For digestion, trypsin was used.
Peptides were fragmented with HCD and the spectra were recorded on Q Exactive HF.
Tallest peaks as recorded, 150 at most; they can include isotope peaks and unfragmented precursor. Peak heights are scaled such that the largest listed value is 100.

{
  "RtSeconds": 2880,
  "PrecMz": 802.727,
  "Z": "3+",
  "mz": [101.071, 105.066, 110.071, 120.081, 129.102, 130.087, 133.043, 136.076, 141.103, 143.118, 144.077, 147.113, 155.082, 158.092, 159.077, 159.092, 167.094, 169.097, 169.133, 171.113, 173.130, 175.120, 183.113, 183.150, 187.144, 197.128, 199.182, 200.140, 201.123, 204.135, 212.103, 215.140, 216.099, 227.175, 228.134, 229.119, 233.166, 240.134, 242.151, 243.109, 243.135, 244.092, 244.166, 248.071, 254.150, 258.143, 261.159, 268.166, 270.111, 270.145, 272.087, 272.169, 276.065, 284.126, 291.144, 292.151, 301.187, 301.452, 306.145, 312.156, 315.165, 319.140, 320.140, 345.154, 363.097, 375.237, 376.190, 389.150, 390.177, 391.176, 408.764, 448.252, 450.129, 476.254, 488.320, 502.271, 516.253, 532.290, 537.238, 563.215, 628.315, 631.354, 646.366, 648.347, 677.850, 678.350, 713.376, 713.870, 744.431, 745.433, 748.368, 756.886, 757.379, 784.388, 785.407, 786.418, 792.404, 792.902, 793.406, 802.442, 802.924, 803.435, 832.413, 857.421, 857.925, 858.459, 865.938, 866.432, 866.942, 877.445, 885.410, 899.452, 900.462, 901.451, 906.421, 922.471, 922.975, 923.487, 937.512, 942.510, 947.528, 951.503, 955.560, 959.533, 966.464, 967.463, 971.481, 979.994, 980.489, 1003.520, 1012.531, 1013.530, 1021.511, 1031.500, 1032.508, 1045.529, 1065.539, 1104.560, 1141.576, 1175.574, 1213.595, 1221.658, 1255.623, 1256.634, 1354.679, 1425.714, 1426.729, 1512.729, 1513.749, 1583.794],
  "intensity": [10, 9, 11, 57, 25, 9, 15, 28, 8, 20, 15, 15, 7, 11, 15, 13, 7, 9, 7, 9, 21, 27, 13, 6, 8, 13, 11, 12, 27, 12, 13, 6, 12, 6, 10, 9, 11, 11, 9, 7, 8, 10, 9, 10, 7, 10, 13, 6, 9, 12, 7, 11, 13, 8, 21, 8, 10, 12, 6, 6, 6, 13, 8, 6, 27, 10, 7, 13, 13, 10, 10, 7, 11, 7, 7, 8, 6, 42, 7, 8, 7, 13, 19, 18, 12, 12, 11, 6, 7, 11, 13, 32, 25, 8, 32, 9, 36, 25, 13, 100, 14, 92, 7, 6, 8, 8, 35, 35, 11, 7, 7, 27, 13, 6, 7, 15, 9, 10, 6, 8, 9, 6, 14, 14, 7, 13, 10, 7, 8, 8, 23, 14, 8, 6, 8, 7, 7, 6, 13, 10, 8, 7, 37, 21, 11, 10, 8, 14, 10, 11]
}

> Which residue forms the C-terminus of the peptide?
Arginine (R).

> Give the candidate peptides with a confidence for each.
LSSC(cam)DLFASAVNELNHC(cam)LSLR
ID confidence: 0.90

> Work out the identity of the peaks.
110.071 immonium H | 120.081 immonium F | 133.043 immonium C(cam) | 143.118 internal AV-CO | 158.092 y1-NH3 | 159.077 internal AS | 171.113 internal AV | 173.130 a2 | 175.120 y1 | 183.113 b2-H2O | 200.140 internal LN-CO | 201.123 b2 | 215.140 internal EL-CO | 216.099 internal NE-CO | 228.134 internal LN | 229.119 internal DL | 233.166 internal LF-CO | 240.134 internal SAV-H2O | 243.135 internal EL | 244.092 internal NE | 248.071 internal SC(cam) | 258.143 internal SAV | 261.159 internal LF | 270.145 b3-H2O | 276.065 internal C(cam)D | 306.145 internal FAS | 363.097 internal SC(cam)D | 375.237 y3 | 376.190 internal DLF | 389.150 internal C(cam)DL | 450.129 internal SSC(cam)D | 488.320 y4 | 563.215 b5 | 628.315 y10²⁺ | 648.347 y5 | 677.850 y11²⁺ | 678.350 y11²⁺ M+1 | 713.376 y12²⁺ | 748.368 y13-NH3²⁺ | 756.886 y13²⁺ | 785.407 y6 | 792.404 y14²⁺ | 792.902 y14²⁺ M+1 | 793.406 y14²⁺ M+2 | 857.421 y15-NH3²⁺ | 857.925 y15-NH3²⁺ M+1 | 865.938 y15²⁺ | 899.452 y7 | 900.462 y7 M+1 | 922.471 y16²⁺ | 922.975 y16²⁺ M+1 | 971.481 y17-NH3²⁺ | 979.994 y17²⁺ | 980.489 y17²⁺ M+1 | 1012.531 y8 | 1013.530 y8 M+1 | 1141.576 y9 | 1255.623 y10 | 1256.634 y10 M+1 | 1354.679 y11 | 1425.714 y12 | 1426.729 y12 M+1 | 1583.794 y14

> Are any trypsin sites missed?
Missed sites: 0.

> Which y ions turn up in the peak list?
y1, y3, y4, y5, y6, y7, y8, y9, y10, y11, y12, y13, y14, y15, y16 and y17.

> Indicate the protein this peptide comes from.
Bifunctional glutamate/proline--tRNA ligase (EPRS1, A0A3Q2LSB2), residues 89 to 109.